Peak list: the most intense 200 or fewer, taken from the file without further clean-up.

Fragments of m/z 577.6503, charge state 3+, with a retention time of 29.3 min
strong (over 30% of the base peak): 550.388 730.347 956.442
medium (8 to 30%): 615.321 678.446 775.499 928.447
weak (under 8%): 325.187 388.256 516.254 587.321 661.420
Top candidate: NRSSAVDPEPQVK(tmtpro) (high, 99%)
Elemental formula: C67[13C]7H124N20[15N]2O25 | Explained intensity: 99% | Taxon: Homo sapiens | Neutral mass: 1729.929 Da | Residues the ladder does not order: N1-A5, P8-E9, V12-K13
Fragment annotation:
mz,ion
956.442,b9
730.347,b7
550.388,y2
775.499,y4
928.447,a9
615.321,b6
678.446,y3
661.420,y3-NH3
325.187,internal-PQV
516.254,b5
388.256,y4^2

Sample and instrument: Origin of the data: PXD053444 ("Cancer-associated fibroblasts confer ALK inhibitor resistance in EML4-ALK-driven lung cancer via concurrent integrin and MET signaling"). The sample was sourced from Homo sapiens. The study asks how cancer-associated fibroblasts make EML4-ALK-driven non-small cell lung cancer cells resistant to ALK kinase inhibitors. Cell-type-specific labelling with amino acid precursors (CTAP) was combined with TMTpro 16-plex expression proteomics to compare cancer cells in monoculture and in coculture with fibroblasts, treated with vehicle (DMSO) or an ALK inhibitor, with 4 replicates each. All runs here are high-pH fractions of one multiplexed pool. Sample conditions: run type: fraction series; extract: whole proteome (no phospho-enrichment); tmt channels: vehicle (DMSO) or ALK inhibitor (AL1), monoculture or coculture with fibroblasts, 4 replicates each; fraction: 01. The proteins had been digested by trypsin. Tandem mass spectra were obtained on Q Exactive.